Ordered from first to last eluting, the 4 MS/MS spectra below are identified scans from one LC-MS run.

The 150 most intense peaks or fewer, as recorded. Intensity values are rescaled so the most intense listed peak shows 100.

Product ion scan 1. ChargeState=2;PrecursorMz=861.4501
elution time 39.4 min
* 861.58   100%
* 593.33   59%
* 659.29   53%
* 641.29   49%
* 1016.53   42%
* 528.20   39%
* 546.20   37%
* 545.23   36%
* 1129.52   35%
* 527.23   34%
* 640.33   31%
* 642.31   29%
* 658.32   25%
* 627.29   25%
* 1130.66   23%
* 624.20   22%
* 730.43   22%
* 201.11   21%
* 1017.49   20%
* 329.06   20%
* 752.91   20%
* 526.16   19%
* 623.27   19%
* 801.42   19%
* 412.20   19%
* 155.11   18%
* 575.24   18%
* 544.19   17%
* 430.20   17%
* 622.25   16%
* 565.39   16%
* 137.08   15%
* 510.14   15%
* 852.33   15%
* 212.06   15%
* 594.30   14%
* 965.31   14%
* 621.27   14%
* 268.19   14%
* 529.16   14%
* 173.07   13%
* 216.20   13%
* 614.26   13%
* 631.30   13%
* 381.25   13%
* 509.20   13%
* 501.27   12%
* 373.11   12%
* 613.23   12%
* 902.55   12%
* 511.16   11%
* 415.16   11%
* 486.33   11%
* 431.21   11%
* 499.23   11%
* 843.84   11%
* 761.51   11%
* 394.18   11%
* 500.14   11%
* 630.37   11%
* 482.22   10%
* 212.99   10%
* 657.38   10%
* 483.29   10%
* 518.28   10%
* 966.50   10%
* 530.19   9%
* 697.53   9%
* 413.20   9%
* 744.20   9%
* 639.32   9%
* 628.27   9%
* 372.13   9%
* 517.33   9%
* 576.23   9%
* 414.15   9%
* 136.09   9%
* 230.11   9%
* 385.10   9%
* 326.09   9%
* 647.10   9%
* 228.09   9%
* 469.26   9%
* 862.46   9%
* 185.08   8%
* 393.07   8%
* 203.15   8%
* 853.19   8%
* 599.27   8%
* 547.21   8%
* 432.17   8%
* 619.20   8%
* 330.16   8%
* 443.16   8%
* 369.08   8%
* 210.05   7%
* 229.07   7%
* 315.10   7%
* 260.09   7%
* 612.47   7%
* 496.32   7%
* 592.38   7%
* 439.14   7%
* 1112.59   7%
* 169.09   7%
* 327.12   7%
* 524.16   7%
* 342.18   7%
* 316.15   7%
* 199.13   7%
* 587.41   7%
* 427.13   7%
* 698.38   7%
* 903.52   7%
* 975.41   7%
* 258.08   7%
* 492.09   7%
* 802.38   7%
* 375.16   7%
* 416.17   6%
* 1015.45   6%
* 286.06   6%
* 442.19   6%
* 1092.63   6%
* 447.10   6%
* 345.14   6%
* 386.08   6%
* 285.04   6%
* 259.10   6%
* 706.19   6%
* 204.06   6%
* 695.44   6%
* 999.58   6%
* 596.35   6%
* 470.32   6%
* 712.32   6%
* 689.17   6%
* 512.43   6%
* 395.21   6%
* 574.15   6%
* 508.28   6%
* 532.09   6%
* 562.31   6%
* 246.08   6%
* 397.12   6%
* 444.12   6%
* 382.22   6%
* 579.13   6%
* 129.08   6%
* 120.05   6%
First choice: AEQTYINTAHPDLLK(+8), 0.99
Mods: a heavy SILAC label on K15
Cleavages seen: 12 of 14
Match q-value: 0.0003
Fragment annotation:
* 593.33 = y5
* 1016.53 = y9
* 1129.52 = b10 or y10
* 730.43 = y6
* 201.11 = b2
* 1017.49 = y9 13C
* 329.06 = b3
* 801.42 = y7
* 412.20 = b4-H2O
* 155.11 = y1
* 575.24 = b5-H2O
* 430.20 = b4
* 137.08 = y1-H2O
* 852.33 = p-H2O++
* 594.30 = y5 13C
* 268.19 = y2
* 173.07 = a2
* 381.25 = y3
* 902.55 = y8
* 136.09 = immonium Y
* 496.32 = y4
* 975.41 = b9-NH3

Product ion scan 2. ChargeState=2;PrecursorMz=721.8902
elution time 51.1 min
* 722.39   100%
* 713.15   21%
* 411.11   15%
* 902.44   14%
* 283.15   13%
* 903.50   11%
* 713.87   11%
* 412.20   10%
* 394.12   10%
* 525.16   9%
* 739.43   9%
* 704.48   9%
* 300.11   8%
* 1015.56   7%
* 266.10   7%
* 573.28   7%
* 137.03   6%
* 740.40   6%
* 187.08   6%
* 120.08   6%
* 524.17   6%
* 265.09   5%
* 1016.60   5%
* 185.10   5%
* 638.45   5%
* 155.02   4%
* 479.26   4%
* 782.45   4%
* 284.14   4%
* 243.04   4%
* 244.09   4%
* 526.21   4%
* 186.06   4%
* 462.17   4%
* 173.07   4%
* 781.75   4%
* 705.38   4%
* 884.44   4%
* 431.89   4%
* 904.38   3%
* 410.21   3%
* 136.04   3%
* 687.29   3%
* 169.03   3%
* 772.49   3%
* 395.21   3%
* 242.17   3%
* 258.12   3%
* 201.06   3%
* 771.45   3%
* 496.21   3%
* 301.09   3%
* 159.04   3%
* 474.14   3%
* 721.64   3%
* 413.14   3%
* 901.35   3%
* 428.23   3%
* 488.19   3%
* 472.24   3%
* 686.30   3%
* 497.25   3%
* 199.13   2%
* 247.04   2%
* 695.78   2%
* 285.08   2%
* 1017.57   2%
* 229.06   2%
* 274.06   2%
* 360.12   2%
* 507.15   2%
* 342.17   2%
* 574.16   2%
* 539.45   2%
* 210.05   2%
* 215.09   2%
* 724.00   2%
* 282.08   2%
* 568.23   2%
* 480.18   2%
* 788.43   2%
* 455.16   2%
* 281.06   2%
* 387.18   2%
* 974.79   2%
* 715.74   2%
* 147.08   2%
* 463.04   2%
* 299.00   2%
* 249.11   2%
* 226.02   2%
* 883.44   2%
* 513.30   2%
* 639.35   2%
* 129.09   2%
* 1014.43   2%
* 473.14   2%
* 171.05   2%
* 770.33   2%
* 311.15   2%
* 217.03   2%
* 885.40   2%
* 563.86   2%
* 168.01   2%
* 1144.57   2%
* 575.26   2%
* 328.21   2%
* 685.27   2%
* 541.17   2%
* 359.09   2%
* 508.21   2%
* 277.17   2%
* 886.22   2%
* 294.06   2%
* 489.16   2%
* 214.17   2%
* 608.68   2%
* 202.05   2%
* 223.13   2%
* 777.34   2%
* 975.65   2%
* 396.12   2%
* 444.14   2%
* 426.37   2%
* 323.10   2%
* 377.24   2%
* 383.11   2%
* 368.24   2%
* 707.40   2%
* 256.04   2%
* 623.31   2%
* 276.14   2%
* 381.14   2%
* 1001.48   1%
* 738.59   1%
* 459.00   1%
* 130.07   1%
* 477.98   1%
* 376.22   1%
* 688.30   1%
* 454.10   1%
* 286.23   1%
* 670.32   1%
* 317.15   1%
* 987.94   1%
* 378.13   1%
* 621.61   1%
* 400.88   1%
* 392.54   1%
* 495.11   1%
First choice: QGNQLYTLLEQK(+8), 0.99
Mods: a heavy SILAC label on K12
Cleavages seen: 9 of 11
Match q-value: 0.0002
Fragment annotation:
* 713.15 = p-H2O++
* 411.11 = b4-NH3
* 902.44 = y7
* 283.15 = y2
* 713.87 = p-NH3++
* 525.16 = y4
* 739.43 = y6
* 300.11 = b3
* 1015.56 = y8
* 266.10 = y2-NH3
* 524.17 = b5-NH3
* 1016.60 = y8 13C
* 638.45 = y5
* 155.02 = y1
* 526.21 = y4 13C
* 186.06 = b2
* 884.44 = y7-H2O
* 410.21 = b4-H2O
* 136.04 = immonium Y
* 687.29 = b6-NH3
* 169.03 = b2-NH3
* 428.23 = b4
* 686.30 = b6-H2O
* 282.08 = b3-H2O
* 513.30 = a5
* 639.35 = y5 13C
* 885.40 = y7-H2O 13C
* 168.01 = b2-H2O
* 541.17 = b5
* 777.34 = a7
* 688.30 = b6-NH3 13C

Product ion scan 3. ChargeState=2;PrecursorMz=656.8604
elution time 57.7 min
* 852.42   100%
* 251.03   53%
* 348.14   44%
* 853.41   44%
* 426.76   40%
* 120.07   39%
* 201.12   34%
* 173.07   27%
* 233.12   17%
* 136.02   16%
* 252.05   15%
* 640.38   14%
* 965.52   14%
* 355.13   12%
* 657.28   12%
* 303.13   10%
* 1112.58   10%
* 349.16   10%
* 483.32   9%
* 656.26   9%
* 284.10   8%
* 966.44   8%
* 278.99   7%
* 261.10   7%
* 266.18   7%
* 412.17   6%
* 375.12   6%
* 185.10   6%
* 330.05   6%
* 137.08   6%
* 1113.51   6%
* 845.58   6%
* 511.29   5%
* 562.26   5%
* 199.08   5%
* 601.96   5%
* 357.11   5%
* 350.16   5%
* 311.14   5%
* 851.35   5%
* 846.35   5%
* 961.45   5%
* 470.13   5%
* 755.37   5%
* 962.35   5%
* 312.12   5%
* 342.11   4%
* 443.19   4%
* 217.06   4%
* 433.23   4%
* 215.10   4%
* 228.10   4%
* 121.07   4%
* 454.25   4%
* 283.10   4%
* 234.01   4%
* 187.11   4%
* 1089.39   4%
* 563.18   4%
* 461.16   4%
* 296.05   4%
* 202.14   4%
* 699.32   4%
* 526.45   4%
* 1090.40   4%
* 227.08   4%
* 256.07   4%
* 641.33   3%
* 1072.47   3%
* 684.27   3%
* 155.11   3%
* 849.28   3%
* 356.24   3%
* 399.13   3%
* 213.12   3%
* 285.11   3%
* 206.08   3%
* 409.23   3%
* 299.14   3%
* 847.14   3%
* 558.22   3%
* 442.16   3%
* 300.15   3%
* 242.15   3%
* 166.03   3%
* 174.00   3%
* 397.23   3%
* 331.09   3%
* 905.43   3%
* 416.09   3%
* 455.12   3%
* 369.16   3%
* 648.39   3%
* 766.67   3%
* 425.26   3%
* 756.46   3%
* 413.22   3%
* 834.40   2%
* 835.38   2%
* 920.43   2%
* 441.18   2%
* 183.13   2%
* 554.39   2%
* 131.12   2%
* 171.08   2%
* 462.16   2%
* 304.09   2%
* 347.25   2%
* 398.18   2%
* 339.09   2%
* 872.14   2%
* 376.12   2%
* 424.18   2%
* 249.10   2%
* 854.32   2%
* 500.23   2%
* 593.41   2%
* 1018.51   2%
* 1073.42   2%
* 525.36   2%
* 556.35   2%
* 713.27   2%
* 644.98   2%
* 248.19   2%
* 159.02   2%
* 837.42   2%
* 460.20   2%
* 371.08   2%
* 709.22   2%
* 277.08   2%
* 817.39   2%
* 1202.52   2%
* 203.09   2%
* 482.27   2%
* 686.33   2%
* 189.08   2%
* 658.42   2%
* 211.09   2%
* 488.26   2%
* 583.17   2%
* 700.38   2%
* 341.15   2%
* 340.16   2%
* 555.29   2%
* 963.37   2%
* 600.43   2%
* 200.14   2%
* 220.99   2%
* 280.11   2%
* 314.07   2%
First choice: SLFLPDEVINR(+10), 0.99
Mods: a heavy SILAC label on R11
Cleavages seen: 9 of 10
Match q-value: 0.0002
Fragment annotation:
* 852.42 = y7
* 348.14 = b3
* 853.41 = y7 13C
* 426.76 = y7++
* 120.07 = immonium F
* 201.12 = b2
* 173.07 = a2
* 640.38 = y5
* 965.52 = y8
* 1112.58 = y9
* 483.32 = y8++
* 966.44 = y8 13C
* 412.17 = y3
* 185.10 = y1
* 1113.51 = y9 13C
* 511.29 = y4
* 755.37 = y6
* 433.23 = a4
* 641.33 = y5 13C
* 299.14 = y2
* 558.22 = b5
* 756.46 = y6 13C
* 413.22 = y3 13C
* 834.40 = y7-H2O
* 183.13 = b2-H2O

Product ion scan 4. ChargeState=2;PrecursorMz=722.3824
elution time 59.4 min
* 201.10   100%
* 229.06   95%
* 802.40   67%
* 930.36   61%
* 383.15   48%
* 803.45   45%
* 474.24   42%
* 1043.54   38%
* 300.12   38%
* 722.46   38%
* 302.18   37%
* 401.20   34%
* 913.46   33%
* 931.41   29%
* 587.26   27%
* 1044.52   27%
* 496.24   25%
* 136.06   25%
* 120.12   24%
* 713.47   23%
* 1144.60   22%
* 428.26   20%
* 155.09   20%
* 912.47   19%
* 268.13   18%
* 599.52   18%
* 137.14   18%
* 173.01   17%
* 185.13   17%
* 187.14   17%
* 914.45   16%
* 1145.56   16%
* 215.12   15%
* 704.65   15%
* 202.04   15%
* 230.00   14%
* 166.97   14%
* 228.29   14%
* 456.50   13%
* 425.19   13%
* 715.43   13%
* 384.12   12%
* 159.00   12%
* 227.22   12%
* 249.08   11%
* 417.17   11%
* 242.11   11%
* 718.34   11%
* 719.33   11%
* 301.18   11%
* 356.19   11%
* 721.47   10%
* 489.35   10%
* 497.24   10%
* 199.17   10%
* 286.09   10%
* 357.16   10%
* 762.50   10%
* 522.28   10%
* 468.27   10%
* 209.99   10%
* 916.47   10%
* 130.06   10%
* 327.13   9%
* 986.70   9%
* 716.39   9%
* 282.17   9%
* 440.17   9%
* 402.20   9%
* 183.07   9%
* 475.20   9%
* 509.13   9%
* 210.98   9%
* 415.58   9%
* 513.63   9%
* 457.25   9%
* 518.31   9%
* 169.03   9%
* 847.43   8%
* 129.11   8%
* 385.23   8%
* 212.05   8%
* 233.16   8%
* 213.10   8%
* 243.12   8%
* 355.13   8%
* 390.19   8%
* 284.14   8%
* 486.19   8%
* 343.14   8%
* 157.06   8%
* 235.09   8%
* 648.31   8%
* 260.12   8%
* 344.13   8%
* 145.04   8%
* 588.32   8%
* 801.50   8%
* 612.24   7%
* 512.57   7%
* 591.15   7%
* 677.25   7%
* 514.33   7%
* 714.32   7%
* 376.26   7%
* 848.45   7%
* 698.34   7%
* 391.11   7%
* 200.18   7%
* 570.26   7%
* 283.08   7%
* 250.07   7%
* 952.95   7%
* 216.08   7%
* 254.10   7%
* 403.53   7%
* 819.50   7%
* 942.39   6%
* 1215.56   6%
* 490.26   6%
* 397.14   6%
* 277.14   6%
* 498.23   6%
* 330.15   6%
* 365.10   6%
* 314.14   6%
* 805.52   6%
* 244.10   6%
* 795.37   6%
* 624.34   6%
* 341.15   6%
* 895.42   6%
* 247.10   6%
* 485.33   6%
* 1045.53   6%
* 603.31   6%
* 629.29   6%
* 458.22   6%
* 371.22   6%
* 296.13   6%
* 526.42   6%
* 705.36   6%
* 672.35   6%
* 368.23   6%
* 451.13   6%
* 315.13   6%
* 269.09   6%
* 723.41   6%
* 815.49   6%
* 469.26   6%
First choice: DLATLQSQIGDFK(+8), 0.99
Mods: a heavy SILAC label on K13
Cleavages seen: 11 of 12
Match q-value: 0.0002
Fragment annotation:
* 201.10 = a2
* 229.06 = b2
* 802.40 = y7
* 930.36 = y8
* 383.15 = b4-H2O
* 803.45 = y7 13C
* 474.24 = y4
* 1043.54 = y9
* 300.12 = b3
* 302.18 = y2
* 401.20 = b4
* 913.46 = y8-NH3
* 931.41 = y8 13C
* 587.26 = y5
* 1044.52 = y9 13C
* 496.24 = b5-H2O
* 120.12 = immonium F
* 713.47 = p-H2O++
* 1144.60 = y10
* 155.09 = y1
* 912.47 = y8-H2O
* 914.45 = y8-NH3 13C
* 1145.56 = y10 13C
* 715.43 = y6
* 384.12 = b4-H2O 13C
* 417.17 = y3
* 497.24 = b5-H2O 13C
* 522.28 = y9++
* 282.17 = b3-H2O
* 402.20 = b4 13C
* 475.20 = y4 13C
* 284.14 = y2-H2O
* 486.19 = a5
* 588.32 = y5 13C
* 514.33 = b5
* 698.34 = y6-NH3
* 570.26 = y5-NH3
* 1215.56 = y11
* 624.34 = b6-H2O

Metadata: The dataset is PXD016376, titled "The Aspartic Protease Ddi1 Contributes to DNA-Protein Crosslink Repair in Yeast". Sample origin: Saccharomyces cerevisiae. Chromatin pellets in 8 M urea, reduced/alkylated, Benzonase plus LysC then trypsin digestion, C18 desalting; 50 cm C18 nano-LC (nLC1000) on Orbitrap Fusion, HCD/EThcD fragmentation, ion-trap MS/MS, SILAC quantification. Recorded for this sample: material: chromatin fraction. Proteolysis was carried out with trypsin. The fragmentation method was HCD, and the measurements were made on Orbitrap Fusion. The fragment scans are low resolution (about ±0.5 m/z).